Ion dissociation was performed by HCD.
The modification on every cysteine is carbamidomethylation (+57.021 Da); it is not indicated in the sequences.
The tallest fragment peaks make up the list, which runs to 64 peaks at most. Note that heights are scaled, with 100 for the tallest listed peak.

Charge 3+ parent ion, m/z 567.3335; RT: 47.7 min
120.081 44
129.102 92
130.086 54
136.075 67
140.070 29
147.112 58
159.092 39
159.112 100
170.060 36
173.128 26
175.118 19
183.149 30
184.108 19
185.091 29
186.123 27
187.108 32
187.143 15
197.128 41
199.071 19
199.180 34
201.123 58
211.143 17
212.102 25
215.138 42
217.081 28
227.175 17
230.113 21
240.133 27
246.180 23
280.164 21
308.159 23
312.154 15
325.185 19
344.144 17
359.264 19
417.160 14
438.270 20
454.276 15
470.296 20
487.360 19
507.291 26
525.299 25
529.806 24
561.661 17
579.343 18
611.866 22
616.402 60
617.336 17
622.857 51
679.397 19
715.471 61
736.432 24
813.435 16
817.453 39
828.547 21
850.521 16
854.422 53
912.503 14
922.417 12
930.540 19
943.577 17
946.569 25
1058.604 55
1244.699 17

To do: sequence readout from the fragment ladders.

The precursor ion (m/z 567.3335, charge 3+) has a neutral mass of 1698.979 Da.

Beginning at water plus a proton (19.018), read the y ions from the C-terminus:
y1 147.112: +128.094 = K
y2 246.180: +99.068 = V
y3 359.264: +113.084 = L/I
y4 487.360: +128.096 = K
y5 616.402: +129.042 = E
y6 715.471: +99.069 = V
y7 828.547: +113.076 = L/I
y8 943.577: +115.030 = D
y9 1058.604: +115.027 = D
y? 1244.699: +186.095 = maybe W, or S + V; order not shown
What is left from the last y ion to MH+: 455.29 = an unassigned stretch

Partial sequence: [455.29 Da][186.095 Da]DDLVEKLVK. Mass does not tell L from I, so L stands for either.

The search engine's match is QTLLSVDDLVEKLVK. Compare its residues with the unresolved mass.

QTLL accounts for the 455.29 gap (calc. 455.274).
SV accounts for the 186.095 gap (calc. 186.100).
Total: 1698.977 Da calculated, 1698.979 Da from the precursor.

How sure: confident
Labelled peaks:
y1-H2O: 129.10
y6: 715.47
y5: 616.40
y1: 147.11
y9: 1058.60
y1-NH3: 130.09
b8-H2O: 854.42
y11^2: 622.86
b5-H2O: 525.30
b2-H2O: 212.10
y9^2: 529.81
y2: 246.18
y7: 828.55
b2: 230.11
b4-H2O: 438.27
int LVEK: 470.30
y12^2: 679.40
y4: 487.36
b3-H2O: 325.19
y3: 359.26
y10^2: 579.34
y8: 943.58
y11: 1244.70
p-NH3^3: 561.66
int DDL: 344.14
int SVDD: 417.16